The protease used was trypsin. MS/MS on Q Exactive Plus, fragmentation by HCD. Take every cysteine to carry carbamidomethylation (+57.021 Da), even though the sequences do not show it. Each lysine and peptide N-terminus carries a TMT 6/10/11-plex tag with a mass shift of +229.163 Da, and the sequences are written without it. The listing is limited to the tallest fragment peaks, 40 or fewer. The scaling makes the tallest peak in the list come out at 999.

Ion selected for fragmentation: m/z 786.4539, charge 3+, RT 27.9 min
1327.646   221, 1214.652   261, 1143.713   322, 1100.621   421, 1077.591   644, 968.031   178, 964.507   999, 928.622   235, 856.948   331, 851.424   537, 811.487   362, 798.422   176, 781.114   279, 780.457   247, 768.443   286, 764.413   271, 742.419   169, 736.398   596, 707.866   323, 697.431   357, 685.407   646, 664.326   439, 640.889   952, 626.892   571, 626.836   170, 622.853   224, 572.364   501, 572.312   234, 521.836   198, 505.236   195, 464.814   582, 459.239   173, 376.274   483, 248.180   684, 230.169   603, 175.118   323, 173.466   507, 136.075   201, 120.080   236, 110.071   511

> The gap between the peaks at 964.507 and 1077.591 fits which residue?
The residue matching the gap of 113.084 is leucine or isoleucine (L/I), residue mass 113.084.

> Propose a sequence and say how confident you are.
KIIDNTHLLDATEIFR (confident, 99%)

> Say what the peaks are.
y8	964.507
b7++	640.889
y9	1077.591
intact tag	230.169
y6	736.398
b4++	464.814
y7	851.424
imm. H	110.071
b6++	572.364
b10++	811.487
b8++	697.431
y1	175.118
b6	1143.713
y10	1214.652
parent-H2O+++	780.457
imm. F	120.080
b4	928.622
b5++	521.836

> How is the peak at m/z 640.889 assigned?
m/z 640.889 is identified as b7++, representing the first 7 residues (KIIDNTH), charge 2+.

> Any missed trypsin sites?
1, namely after K1.

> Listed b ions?
b4, b5, b6, b7, b8 and b10.

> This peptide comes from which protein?
ER-derived vesicles protein ERV14 (CTHT_0017820, G0S2N0, Chaetomium thermophilum), residues 86 to 101.